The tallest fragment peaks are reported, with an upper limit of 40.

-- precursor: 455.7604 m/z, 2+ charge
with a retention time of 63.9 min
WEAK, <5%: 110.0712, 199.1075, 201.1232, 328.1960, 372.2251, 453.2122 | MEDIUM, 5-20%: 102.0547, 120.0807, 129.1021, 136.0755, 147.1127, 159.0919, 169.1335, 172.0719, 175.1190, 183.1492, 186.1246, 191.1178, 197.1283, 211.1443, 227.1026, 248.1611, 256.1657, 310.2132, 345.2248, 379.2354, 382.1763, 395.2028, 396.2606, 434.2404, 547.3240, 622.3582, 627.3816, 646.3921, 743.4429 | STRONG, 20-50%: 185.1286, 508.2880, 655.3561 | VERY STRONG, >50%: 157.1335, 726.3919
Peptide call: ALAFYAVR
Match confidence: firm, 99%
Alternatives: none
Chemical formula: C44H67N11O10; Calculated monoisotopic mass: 909.5072 Da; Precursor error: -1.1 ppm; Intensity explained: 63%; Backbone bonds with an ion: 5 of 7; From protein: E3 ubiquitin-protein ligase TRIM47 (TRIM47, Q96LD4); Protein's organism: Homo sapiens; Stretches of unproven order: A1-L2, A6-V7
Explained peaks: 175.1190: y1, 345.2248: y3, 508.2880: y4, 655.3561: y5, 726.3919: y6, 185.1286: b2, 256.1657: b3, 328.1960: y3-NH3, 157.1335: a2, 382.1763: AFY internal, 453.2122: AFYA internal, 120.0807: F immonium, 136.0755: Y immonium

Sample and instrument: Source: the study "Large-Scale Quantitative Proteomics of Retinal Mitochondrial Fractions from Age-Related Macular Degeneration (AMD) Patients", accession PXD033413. Organism(s): Homo sapiens. Sample conditions: material: retinal pigment epithelium, organelle-enriched fraction; clinical group: no AMD (Minnesota Grading System stage 1). The protease used was trypsin. Measured on Orbitrap Fusion Lumos.